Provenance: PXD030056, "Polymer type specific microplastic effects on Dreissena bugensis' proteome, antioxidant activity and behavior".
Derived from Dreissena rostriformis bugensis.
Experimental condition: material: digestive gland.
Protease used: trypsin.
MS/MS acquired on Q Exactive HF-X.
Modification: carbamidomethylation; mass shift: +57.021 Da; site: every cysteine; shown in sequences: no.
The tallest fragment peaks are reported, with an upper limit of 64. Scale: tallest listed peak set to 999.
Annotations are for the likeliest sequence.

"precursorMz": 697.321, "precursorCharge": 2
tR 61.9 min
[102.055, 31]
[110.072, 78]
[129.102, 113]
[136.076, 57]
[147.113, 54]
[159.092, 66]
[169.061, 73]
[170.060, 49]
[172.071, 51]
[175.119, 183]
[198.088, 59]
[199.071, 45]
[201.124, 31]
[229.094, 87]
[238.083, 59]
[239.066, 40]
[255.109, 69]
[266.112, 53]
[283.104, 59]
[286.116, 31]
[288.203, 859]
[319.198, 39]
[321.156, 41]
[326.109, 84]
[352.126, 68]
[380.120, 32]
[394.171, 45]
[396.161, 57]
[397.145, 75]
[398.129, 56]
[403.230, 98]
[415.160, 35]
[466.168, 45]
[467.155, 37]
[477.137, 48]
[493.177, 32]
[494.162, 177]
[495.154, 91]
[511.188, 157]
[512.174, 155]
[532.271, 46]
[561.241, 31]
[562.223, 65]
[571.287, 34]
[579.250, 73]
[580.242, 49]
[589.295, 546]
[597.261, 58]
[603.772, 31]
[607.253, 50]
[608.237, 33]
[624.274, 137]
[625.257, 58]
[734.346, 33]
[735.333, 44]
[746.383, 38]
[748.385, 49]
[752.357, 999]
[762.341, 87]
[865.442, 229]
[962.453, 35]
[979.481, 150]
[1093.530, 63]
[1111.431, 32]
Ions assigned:
ion	m/z
y1	175.119
y2	288.203
y3	403.230
y4	532.271
y5	589.295
y6	752.357
y7	865.442
y8	979.481
y9	1093.530
b5	415.160
y5-H2O	571.287
y6-H2O	734.346
y6-NH3	735.333
y8-NH3	962.453
b2-H2O	169.061
b4-H2O	283.104
b5-H2O	397.145
b5-NH3	398.129
b6-H2O	511.188
b6-NH3	512.174
b7-H2O	624.274
b7-NH3	625.257
a1	102.055
int GN	172.071
int NN	229.094
int GNN	286.116
immonium Y	136.076
Possible sequences:
1) EGGGNNIYGEDIR (prob. 0.99)
Molecular formula: C57H88N18O23
Explained intensity: 68%
Bonds covered: 9 of 12
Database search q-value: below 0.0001
Precursor neutral mass: 1392.627 Da
Residues whose order the peaks leave open: E1-G4